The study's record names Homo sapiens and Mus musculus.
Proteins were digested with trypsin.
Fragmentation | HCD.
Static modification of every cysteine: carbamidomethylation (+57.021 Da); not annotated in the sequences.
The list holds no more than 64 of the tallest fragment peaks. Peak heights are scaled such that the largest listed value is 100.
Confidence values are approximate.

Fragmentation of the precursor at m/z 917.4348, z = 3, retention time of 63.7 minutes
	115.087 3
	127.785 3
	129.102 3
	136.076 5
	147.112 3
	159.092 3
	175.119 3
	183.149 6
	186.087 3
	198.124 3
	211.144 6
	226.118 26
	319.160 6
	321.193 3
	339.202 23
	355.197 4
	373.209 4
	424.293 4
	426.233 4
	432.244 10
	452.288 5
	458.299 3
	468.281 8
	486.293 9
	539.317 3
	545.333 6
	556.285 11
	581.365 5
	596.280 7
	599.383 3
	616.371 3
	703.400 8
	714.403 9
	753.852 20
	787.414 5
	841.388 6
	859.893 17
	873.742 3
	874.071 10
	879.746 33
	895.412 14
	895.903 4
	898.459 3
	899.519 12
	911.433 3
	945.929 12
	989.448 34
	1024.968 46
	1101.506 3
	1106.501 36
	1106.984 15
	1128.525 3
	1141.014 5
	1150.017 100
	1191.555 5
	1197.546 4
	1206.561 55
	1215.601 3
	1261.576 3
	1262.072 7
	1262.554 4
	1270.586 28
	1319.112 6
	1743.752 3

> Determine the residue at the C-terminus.
Arginine, R.

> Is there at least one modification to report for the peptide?
No, none.

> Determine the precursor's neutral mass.
(m/z − 1.00728) × 3 = 2749.283 Da.

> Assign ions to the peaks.
175.119 y1, 556.285 y4, 1191.555 y9, 596.280 y9++, 753.852 y12++, 859.893 y14++, 895.412 y15++, 945.929 y16++, 989.448 y17++, 1024.968 y18++, 1106.501 y19++, 1150.017 y20++, 1206.561 y21++, 1270.586 y22++, 1319.112 y23++, 879.746 y23+++, 211.144 b2, 339.202 b3, 452.288 b4, 539.317 b5, 1141.014 y20-H2O++, 1197.546 y21-H2O++, 1261.576 y22-H2O++, 1262.072 y22-NH3++, 321.193 b3-H2O, 183.149 a2, 424.293 a4, 911.433 precursor-H2O+++, 198.124 int(PQ-CO), 226.118 int(PQ), 426.233 int(PQIS), 136.076 imm. Y

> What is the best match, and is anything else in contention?
IPQISYASTAPDLSDNSRYDFFSR (99%)